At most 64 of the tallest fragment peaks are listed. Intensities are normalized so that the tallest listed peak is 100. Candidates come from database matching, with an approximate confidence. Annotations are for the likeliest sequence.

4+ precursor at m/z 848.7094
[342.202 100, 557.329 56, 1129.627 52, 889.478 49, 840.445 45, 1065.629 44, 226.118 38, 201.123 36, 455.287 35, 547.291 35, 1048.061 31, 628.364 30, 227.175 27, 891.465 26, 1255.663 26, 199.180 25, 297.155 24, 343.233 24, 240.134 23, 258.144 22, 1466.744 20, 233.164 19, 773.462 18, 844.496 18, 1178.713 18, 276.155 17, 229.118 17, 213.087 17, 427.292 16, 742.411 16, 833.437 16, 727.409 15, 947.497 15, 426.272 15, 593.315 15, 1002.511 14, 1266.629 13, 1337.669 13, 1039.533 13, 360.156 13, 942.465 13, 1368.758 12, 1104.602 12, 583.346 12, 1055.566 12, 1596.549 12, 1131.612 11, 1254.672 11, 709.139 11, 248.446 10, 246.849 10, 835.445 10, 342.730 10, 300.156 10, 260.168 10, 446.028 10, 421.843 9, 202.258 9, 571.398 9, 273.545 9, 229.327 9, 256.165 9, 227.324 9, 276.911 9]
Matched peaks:
y(2): 276.155
y(5): 557.329
y(8): 840.445
y(10): 1039.533
y(15)²⁺: 833.437
y(17)²⁺: 947.497
b(2): 201.123
b(3): 258.144
b(6): 628.364
b(7): 742.411
b(8): 889.478
b(11)²⁺: 593.315
b(3)-H2O: 240.134
int(PQA): 297.155
int(ISLL): 427.292
Peptide matches:
#1 LSGLKENFPQAISLLDELLRDAQPDAPALEK (confidence 0.90)
Formula: C151H247N39O49; Theoretical neutral mass: 3390.8035 Da; Explained intensity: 30%; Backbone bonds with an ion: 12 of 30; Organism: Chlorobaculum tepidum; Residues whose order the peaks leave open: L1-S2, L4-E6, P9-A11, I12-L14, L15-D16, E17-D21, A22-Q23, P24-A26, P27-L29, E30-K31
Probable second peptide in the scan: LLDLLGDLALLGM(ox)PVK/2 at m/z 849.00, with b(2) 227.175, b(3) 342.202, y(3) 343.233, b(4) 455.287, y(5) 547.291, y(7) 773.462, y(8) 844.496, y(11) 1129.627

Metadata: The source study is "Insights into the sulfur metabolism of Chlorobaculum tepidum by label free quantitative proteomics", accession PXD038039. Sample origin: Chlorobaculum tepidum TLS. Sample conditions: material: whole cell lysate; time: 20 hours post incubation. Proteins were subjected to digestion with trypsin. Note that fragmentation was by HCD.